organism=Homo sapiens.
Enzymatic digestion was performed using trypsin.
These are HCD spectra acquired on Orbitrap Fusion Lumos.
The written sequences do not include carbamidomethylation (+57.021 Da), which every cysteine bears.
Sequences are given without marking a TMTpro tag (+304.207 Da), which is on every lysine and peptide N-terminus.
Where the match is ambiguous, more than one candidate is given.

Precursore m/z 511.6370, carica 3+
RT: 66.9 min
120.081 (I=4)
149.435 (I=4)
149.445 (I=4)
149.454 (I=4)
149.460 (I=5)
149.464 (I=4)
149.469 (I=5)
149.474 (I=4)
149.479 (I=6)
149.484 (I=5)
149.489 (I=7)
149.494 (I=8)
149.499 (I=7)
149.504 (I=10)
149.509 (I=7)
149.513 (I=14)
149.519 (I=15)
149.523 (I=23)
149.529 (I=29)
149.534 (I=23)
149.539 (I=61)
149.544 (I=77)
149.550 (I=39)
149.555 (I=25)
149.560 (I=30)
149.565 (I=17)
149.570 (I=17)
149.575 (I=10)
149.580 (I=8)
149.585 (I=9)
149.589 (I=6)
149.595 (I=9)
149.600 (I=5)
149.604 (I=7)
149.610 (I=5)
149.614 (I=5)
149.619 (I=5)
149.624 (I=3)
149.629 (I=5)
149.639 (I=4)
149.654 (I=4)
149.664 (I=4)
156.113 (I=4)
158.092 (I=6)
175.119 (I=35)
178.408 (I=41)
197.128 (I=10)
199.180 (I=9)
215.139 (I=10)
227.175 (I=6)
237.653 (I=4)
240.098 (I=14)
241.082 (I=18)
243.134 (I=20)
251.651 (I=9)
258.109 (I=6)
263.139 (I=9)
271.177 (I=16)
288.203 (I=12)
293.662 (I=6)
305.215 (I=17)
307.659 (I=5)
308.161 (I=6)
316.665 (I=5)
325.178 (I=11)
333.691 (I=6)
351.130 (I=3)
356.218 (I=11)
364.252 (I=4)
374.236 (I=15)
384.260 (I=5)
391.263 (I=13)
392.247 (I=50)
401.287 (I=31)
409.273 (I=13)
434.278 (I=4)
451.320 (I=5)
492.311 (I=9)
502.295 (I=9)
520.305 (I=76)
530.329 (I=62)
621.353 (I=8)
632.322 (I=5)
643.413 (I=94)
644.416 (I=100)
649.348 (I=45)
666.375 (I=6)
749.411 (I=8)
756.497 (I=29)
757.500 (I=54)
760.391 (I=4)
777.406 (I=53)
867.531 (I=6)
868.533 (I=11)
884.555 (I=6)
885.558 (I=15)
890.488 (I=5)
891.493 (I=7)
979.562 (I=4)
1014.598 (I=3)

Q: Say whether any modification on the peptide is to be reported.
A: None to report.

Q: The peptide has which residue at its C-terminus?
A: Arginine [R].

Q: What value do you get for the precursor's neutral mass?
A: 1531.889 Da = 3 × (m/z − 1.00728).

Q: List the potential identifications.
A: SQEQILEILR, 0.99

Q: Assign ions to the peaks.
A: 175.119 is y1, 288.203 is y2, 401.287 is y3, 530.329 is y4, 643.413 is y5, 756.497 is y6, 884.555 is y7, 392.247 is b1, 520.305 is b2, 649.348 is b3, 777.406 is b4, 890.488 is b5, 158.092 is y1-NH3, 271.177 is y2-NH3, 384.260 is y3-NH3, 867.531 is y7-NH3, 502.295 is b2-H2O, 632.322 is b3-NH3, 364.252 is a1, 492.311 is a2, 621.353 is a3, 749.411 is a4, 356.218 is ILE internal, 305.215 is tag ion

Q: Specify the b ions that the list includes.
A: b1, b2, b3, b4 and b5.